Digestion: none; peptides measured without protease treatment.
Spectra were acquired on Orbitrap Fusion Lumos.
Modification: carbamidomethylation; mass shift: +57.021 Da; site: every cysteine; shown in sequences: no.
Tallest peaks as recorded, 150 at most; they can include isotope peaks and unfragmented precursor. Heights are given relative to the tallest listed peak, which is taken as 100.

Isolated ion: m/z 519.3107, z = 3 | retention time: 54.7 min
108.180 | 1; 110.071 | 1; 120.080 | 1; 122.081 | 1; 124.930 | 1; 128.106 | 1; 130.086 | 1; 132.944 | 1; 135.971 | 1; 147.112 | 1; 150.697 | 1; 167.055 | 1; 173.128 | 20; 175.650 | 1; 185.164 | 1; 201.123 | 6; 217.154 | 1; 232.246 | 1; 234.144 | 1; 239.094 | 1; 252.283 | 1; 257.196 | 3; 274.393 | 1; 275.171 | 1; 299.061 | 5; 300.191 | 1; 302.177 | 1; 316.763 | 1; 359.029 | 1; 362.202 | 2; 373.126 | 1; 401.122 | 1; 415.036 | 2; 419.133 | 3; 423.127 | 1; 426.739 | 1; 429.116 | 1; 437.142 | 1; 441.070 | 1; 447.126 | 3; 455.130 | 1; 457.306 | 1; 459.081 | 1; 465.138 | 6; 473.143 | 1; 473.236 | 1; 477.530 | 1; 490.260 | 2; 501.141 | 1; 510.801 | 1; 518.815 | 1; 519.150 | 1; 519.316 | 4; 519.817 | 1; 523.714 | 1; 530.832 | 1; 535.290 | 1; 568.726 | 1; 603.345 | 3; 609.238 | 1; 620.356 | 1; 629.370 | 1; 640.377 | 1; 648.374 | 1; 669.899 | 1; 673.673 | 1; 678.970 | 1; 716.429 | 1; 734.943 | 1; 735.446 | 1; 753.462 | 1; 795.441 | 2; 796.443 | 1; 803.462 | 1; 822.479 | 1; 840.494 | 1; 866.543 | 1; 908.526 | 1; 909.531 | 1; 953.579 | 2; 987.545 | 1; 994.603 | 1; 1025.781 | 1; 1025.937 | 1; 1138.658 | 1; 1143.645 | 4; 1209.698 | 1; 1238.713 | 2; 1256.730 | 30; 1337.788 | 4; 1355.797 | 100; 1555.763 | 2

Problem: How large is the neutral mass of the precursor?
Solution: Neutral mass = 3 × (m/z − 1.00728) = 1554.910 Da.

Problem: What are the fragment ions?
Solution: 130.086 y1-NH3, 147.112 y1, 173.128 a2, 201.123 b2, 275.171 y3, 300.191 b3, 302.177 y6^2, 362.202 y4, 473.236 y5-NH3, 490.260 y5, 603.345 y6, 620.356 y12-NH3^2, 716.429 y7, 734.943 y14^2, 735.446 b7-H2O, 753.462 b7, 803.462 y8, 822.479 b8-H2O, 840.494 b8, 953.579 b9, 987.545 y10, 1143.645 y11, 1238.713 y12-H2O, 1256.730 y12, 1337.788 y13-H2O, 1355.797 y13

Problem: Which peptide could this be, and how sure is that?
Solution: SLVIRSPSLLQSGAK
Conf.: firm

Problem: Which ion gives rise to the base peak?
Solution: Peak m/z 1355.797 -> y13: the last 13 residues (VIRSPSLLQSGAK), charge 1+.

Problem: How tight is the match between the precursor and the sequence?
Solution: We calculate m/z 519.3104, so the error is +0.6 ppm.

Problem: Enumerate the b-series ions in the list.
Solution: b2, b3, b7, b8 and b9.

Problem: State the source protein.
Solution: Myb-binding protein 1A (MYBBP1A, Q9BQG0), residues 1303 to 1317.